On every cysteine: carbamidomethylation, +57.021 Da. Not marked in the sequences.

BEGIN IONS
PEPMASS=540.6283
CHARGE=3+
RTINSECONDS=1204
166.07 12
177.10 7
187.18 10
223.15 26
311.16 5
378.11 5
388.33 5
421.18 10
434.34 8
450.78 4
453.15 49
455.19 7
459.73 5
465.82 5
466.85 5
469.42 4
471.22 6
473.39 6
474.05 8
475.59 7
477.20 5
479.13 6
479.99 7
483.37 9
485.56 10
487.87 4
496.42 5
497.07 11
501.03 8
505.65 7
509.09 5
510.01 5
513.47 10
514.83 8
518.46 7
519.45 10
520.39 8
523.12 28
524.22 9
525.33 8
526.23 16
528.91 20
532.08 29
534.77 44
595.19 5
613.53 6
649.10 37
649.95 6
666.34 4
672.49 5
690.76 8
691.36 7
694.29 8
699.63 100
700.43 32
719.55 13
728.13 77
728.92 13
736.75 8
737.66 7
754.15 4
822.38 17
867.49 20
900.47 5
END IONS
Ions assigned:
166.07 y1 +F
223.15 y2 +G
523.12 y5 +QAT
519.45 y9(2+)
496.42 b4
469.42 b8(2+)
613.53 b10(2+) +CQ
649.10 b11(2+) +A
699.63 b12(2+) +T
728.13 b13(2+) +G
694.29 b6-NH3
534.77 parent-H2O(3+)
524.22 y5+i
Peptide: NPRKSKLICQATGF (0.99)
Molecular formula: C70H118N22O20S | Calculated mass: 1618.8613 Da | Precursor mass error: +1.1 ppm | Intensity explained: 43% | Backbone bonds with an ion: 8 of 13 | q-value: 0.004 | Stretches of unproven order: N1-K4, K6-I8

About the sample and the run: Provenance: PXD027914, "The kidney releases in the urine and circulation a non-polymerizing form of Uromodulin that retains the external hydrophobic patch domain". Taxon: Homo sapiens. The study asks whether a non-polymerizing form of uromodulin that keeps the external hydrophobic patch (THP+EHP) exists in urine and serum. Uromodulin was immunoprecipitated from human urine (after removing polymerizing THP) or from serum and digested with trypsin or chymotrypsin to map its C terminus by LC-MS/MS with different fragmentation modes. Sample conditions: method: Orbitrap Fusion Lumos, chymotrypsin digest, CID. The digestion used chymotrypsin. Fragmentation mode: CID. Fragment tolerance: 0.5 m/z.